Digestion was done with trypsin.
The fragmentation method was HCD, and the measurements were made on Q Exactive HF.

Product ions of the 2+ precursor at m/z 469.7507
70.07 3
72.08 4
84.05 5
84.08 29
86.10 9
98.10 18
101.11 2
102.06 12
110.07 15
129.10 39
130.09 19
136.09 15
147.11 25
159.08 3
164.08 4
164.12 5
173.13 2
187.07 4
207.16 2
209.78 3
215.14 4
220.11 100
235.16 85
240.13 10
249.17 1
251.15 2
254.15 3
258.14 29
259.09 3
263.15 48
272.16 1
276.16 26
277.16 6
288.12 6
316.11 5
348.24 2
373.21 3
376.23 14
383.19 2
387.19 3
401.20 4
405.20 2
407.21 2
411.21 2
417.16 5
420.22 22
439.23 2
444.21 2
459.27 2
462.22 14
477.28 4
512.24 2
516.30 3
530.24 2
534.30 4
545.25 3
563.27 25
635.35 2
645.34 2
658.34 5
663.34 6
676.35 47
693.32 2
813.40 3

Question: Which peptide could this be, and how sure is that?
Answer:
#1 (+26)-VHLTGEEK (90%)

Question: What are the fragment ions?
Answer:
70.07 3 ?
72.08 4 immonium V
84.05 5 immonium E-H2O
84.08 29 immonium K-NH3
86.10 9 immonium L/I
98.10 18 a1
101.11 2 immonium K
102.06 12 immonium E
110.07 15 immonium H
129.10 39 y1-H2O
130.09 19 y1-NH3
136.09 15 ?
147.11 25 y1
159.08 3 int(TG)
164.08 4 ?
164.12 5 ?
173.13 2 ?
187.07 4 int(GE)
207.16 2 ?
209.78 3 ?
215.14 4 int(LT)
220.11 100 ?
235.16 85 a2
240.13 10 ?
249.17 1 ?
251.15 2 int(HL)
254.15 3 int(LTG-H2O)
258.14 29 y2-H2O
259.09 3 int(EE)
263.15 48 b2
272.16 1 int(LTG)
276.16 26 y2
277.16 6 ?
288.12 6 int(TGE)
316.11 5 int(GEE)
348.24 2 a3
373.21 3 ?
376.23 14 b3
383.19 2 ?
387.19 3 y3-H2O
401.20 4 int(LTGE)
405.20 2 y3
407.21 2 y7++
411.21 2 ?
417.16 5 int(TGEE)
420.22 22 ?
439.23 2 ?
444.21 2 y4-H2O
459.27 2 b4-H2O
462.22 14 y4
477.28 4 b4
512.24 2 ?
516.30 3 b5-H2O
530.24 2 ?
534.30 4 b5
545.25 3 y5-H2O
563.27 25 y5
635.35 2 a6
645.34 2 b6-H2O
658.34 5 y6-H2O
663.34 6 b6
676.35 47 y6
693.32 2 ?
813.40 3 y7

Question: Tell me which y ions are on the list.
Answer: y1, y2, y3, y4, y5, y6 and y7.

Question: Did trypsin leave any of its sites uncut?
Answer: It has none.

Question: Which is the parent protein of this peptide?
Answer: Hemoglobin subunit beta (HBB, P68011, Ursus maritimus), residues 1 to 8 (shared; other genes: 3).

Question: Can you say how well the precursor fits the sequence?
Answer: Theoretical m/z = 469.7507, thus error = -0.1 ppm.